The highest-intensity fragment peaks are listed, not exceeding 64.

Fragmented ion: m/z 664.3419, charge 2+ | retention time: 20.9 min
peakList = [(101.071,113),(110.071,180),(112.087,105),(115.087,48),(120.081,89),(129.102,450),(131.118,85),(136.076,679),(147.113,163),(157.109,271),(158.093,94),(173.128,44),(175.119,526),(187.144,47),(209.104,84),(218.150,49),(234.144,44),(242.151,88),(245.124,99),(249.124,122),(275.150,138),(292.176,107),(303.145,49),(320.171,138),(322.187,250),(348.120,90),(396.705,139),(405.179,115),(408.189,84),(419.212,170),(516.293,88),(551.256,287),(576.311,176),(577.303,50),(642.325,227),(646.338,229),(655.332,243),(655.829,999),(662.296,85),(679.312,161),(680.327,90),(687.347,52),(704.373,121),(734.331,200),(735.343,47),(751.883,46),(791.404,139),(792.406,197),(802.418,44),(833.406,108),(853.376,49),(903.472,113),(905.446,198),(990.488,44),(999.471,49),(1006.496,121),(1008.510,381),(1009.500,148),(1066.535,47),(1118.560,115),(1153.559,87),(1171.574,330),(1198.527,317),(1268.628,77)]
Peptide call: RYPVTGQTYSR (0.99)
Mods: none
Elemental formula: C58H90N18O18
Theoretical neutral mass: 1326.6680 Da
Mass error: +0.9 ppm
Share of listed intensity explained: 45%
Backbone bonds with an ion: 7 of 10
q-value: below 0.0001
Protein match: Adenylosuccinate lyase (100124133, A0A7M7LMV5)
Protein positions: 232-242
Measured neutral mass: 1326.669 Da
Fragment assignments: 175.119 y_1 +R | 1008.510 y_9 | 1171.574 y_10 +Y | 320.171 b_2 +RY | 516.293 b_4 +PV | 802.418 b_7 +TGQ | 903.472 b_8 +T | 1066.535 b_9 +Y | 1153.559 b_10 +S | 157.109 y_1-H2O | 158.093 y_1-NH3 | 245.124 y_2-NH3 | 408.189 y_3-NH3 | 990.488 y_9-H2O | 303.145 b_2-NH3 | 292.176 a_2 | 655.332 precursor-H2O++ | 655.829 precursor-NH3++ | 101.071 imm. Q | 112.087 imm. R-NH3 | 136.076 imm. Y

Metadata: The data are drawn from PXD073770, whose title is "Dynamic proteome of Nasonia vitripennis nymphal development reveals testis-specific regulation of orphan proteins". The material is from Nasonia vitripennis. Proteins were proteolysed with trypsin. Acquisition was done on Q Exactive HF.